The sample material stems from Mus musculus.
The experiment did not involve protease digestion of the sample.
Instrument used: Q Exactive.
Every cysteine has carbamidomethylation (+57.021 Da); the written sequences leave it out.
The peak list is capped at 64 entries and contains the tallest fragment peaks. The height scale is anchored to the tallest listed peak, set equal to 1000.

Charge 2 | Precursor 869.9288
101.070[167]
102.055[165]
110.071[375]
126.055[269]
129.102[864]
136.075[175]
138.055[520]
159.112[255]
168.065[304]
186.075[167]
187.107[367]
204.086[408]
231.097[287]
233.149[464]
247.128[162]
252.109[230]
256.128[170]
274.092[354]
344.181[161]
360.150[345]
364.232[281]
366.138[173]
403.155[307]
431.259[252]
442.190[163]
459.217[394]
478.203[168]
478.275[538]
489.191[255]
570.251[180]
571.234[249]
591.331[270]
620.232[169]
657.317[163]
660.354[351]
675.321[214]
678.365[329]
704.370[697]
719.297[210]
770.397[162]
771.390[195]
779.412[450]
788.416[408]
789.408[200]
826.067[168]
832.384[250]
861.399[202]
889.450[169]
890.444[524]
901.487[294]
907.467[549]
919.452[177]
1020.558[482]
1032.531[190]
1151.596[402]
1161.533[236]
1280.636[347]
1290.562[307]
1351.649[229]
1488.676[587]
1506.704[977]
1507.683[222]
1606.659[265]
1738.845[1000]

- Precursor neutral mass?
  Neutral mass: 1737.843 Da; formula: (m/z − 1.00728) × 2.

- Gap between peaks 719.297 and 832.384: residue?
  The gap amounts to 113.087; the matching residue is leucine or isoleucine (L/I) at residue mass 113.084.

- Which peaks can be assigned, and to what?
  * 233.149 = y2
* 591.331 = y5
* 678.365 = y6
* 779.412 = y7
* 907.467 = y8
* 1020.558 = y9
* 1151.596 = y10
* 1280.636 = y11
* 187.107 = b2
* 459.217 = b5
* 719.297 = b7
* 832.384 = b8
* 1506.704 = b14
* 102.055 = y1-H2O
* 344.181 = y3-H2O
* 660.354 = y6-H2O
* 890.444 = y8-NH3
* 256.128 = b3-H2O
* 442.190 = b5-NH3
* 570.251 = b6-H2O
* 571.234 = b6-NH3
* 159.112 = a2
* 1738.845 = precursor
* 231.097 = TE internal
* 360.150 = SSNA internal
* 101.070 = immonium Q

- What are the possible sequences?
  {"VSSNAEMIQTSKTEIT": 0.99}

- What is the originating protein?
  Keratin, type I cytoskeletal 13 (Krt13, P08730), residues 299 to 314.